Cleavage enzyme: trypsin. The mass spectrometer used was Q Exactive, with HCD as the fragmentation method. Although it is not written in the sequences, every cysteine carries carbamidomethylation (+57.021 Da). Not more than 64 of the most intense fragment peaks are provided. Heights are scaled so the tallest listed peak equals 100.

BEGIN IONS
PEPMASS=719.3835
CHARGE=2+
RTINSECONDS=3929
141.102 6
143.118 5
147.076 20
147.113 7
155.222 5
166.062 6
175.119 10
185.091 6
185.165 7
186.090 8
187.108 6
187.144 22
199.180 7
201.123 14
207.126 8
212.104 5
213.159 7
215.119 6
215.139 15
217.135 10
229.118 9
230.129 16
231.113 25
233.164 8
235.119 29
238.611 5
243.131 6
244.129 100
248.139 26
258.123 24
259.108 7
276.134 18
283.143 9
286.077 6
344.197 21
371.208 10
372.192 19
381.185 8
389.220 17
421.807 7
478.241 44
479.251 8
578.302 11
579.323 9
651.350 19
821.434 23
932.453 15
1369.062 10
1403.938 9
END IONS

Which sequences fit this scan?
QFLVEPFVPHPQ, highly likely

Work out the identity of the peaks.
147.08	y1
185.17	internal LV-28
201.12	internal VE-28
207.13	internal PH-28
213.16	internal LV
229.12	internal VE
235.12	internal PH
244.13	y2
248.14	a2
258.12	b2-18
259.11	b2-17
276.13	b2
344.20	internal PFV
371.21	b3-18
372.19	b3-17
381.19	y3
389.22	b3
478.24	y4
821.43	y7

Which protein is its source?
ATP citrate synthase (MMYC01_202378, A0A175W915), residues 114 to 125.